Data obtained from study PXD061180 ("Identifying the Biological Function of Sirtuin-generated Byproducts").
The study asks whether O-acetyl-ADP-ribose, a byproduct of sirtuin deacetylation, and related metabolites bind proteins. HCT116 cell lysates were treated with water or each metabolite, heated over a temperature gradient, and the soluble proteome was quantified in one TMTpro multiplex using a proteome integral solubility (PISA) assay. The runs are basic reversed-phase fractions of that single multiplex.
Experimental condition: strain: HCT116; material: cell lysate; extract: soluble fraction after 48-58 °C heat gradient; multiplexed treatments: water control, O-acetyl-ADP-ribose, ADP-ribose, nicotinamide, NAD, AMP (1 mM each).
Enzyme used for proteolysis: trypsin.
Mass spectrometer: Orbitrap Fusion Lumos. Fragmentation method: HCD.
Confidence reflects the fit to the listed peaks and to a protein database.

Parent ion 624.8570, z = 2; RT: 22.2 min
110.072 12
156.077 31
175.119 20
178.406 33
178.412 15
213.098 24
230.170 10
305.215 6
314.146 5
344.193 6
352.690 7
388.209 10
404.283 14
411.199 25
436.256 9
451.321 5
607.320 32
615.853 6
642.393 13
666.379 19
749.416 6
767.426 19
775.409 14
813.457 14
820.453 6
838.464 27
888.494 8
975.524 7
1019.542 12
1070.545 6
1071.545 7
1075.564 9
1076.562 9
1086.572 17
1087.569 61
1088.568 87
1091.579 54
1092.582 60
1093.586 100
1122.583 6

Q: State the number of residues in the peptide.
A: 9 residues long.

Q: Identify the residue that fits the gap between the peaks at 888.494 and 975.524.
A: Peak-to-peak difference 87.030; matches serine (S), residue mass 87.032.

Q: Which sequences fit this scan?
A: (tmtpro)-MGNPALSVR, very high

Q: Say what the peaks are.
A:
- 175.119: y1
- 305.215: intact tag
- 344.193: y3-17
- 436.256: b1
- 607.320: b3
- 615.853: prec-18^2+
- 642.393: y6
- 775.409: b5
- 813.457: y8
- 888.494: b6
- 975.524: b7

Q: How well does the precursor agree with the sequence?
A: Error in ppm: +1.1 (calculated m/z 624.8563).